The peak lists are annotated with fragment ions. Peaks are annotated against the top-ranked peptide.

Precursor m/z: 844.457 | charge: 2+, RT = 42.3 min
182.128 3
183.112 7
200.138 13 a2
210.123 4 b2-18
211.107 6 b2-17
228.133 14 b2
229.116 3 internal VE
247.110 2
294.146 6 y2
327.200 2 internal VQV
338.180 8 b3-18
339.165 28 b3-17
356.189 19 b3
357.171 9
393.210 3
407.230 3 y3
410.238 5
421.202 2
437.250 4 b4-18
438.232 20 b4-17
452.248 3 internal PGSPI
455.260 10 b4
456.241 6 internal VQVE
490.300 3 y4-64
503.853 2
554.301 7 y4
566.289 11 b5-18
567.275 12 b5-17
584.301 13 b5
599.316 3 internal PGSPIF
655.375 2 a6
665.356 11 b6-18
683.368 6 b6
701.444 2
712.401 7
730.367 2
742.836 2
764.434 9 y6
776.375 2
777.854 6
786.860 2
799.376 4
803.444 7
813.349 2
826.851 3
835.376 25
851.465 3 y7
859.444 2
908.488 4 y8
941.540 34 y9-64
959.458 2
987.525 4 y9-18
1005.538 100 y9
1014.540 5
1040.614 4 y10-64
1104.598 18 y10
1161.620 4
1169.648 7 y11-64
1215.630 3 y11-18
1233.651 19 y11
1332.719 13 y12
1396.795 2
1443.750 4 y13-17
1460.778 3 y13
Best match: QVQVEVPGSPIFIM(+15.99)K (confidence 0.99)
Modified residues: oxidation on M14 | Chemical formula: C77H126N18O22S | Calculated mass: 1686.9015 Da | Explained intensity: 79% | Bond coverage: 11 of 14 | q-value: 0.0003 | Taxon: Arabidopsis thaliana | Precursor neutral mass: 1686.899 Da | Order not shown by the fragments: Q1-V2, P10-I11, M14-K15

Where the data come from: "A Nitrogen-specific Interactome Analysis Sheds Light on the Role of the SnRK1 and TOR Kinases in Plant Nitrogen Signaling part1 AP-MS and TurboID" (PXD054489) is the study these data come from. The sample was sourced from Arabidopsis thaliana. The study maps nitrogen-dependent interactomes of the SnRK1 and TOR kinase complexes in Arabidopsis PSB-D cell suspension cultures. Bait fusions were analysed by GSrhino affinity purification or TurboID proximity labeling, in triplicate, under 48 h nitrogen starvation or after 1 mM KNO3 repletion (15 min or 1 h), with wild-type or GFP-TurboID negative controls. Recorded for this sample: strain: PSB-D cell culture; material: cell suspension culture cells. Digestion of the proteins employed trypsin. MS/MS acquired on Q Exactive.